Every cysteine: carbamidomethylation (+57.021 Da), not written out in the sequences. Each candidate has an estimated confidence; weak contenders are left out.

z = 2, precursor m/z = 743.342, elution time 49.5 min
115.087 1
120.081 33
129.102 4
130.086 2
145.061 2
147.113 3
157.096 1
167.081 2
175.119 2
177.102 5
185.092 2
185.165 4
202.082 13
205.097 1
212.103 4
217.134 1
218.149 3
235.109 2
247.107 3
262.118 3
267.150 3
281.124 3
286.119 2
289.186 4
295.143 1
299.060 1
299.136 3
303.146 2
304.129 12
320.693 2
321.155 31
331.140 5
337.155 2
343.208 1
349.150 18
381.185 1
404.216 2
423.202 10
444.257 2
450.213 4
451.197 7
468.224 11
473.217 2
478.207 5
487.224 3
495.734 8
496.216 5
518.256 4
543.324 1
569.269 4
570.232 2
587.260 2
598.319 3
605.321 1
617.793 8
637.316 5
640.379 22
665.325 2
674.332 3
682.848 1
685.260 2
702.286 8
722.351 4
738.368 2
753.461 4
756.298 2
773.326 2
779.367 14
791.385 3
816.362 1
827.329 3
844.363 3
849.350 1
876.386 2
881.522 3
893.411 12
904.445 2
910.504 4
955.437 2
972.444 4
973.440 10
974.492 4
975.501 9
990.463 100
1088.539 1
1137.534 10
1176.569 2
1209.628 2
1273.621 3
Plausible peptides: {"SGGFFPNGGFNDAAK": "99%"}
Cleavages seen: 13 of 14; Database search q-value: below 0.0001; Protein match: Tyrosine specific protein phosphatases domain-containing protein (SMACR_02700, A0A8S9A808); Organism: Sordaria macrospora; Order not shown by the fragments: S1-G2
Fragment assignments: 147.113 is y1, 218.149 is y2, 289.186 is y3, 404.216 is y4, 518.256 is y5, 665.325 is y6, 722.351 is y7, 779.367 is y8, 893.411 is y9, 990.463 is y10, 495.734 is y10^2+, 1137.534 is y11, 569.269 is y11^2+, 145.061 is b2, 202.082 is b3, 349.150 is b4, 496.216 is b5, 129.102 is y1-H2O, 130.086 is y1-NH3, 381.185 is y8-H2O^2+, 876.386 is y9-NH3, 972.444 is y10-H2O, 973.440 is y10-NH3, 487.224 is y10-NH3^2+, 331.140 is b4-H2O, 478.207 is b5-H2O, 321.155 is a4, 468.224 is a5, 177.102 is internal GF-CO, 205.097 is internal GF, 212.103 is internal PN, 262.118 is internal FN, 267.150 is internal FF-CO, 295.143 is internal FF, 473.217 is internal PNGGF, 587.260 is internal PNGGFN, 120.081 is Imm-F

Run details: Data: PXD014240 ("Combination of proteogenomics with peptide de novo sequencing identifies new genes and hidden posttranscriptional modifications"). The biological material was derived from Sordaria macrospora. Experimental condition: strain: R19027 (wild type); genotype: wild type; genome: PRJNA391581; material: mycelium; time: 7 days; medium: BMM liquid medium; method: trypsin digestion, pH 8. The proteins were cleaved with trypsin.